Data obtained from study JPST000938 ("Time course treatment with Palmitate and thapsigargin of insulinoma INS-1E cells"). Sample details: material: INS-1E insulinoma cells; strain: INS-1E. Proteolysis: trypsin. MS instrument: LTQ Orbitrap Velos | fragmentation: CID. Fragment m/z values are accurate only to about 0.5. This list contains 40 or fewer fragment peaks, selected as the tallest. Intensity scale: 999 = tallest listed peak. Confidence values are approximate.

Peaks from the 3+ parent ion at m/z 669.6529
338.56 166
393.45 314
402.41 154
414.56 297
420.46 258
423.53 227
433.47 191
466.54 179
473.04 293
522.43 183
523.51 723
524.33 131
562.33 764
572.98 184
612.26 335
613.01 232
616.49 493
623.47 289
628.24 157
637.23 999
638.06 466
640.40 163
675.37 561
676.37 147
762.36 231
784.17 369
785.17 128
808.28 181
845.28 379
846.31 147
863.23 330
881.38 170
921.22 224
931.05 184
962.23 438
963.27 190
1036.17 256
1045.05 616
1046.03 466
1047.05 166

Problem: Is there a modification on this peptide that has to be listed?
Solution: Yep: an iTRAQ 8-plex tag on the N-terminus, oxidation on M8 and oxidation on M9.

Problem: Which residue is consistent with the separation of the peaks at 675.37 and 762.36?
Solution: The match is serine (S): gap 86.99, residue mass 87.03.

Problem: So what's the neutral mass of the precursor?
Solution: 2005.937 Da, i.e. (m/z − 1.00728) × 3.

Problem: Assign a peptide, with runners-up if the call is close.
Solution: [iTRAQ8plex]-QELSTVNM[Oxidation]M[Oxidation]DEFAR, 0.99

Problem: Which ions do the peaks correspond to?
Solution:
- y5, 637.23
- b2, 562.33
- y8^2+, 523.51
- b3, 675.37
- y5 13C, 638.06
- y6, 784.17
- b8^2+, 612.26
- b5, 863.23
- y3, 393.45
- y10^2+, 623.47
- b4, 762.36
- y9^2+, 572.98
- b11^2+, 808.28
- y7^2+, 466.54
- b12^2+, 881.38
- b3 13C, 676.37
- y6 13C, 785.17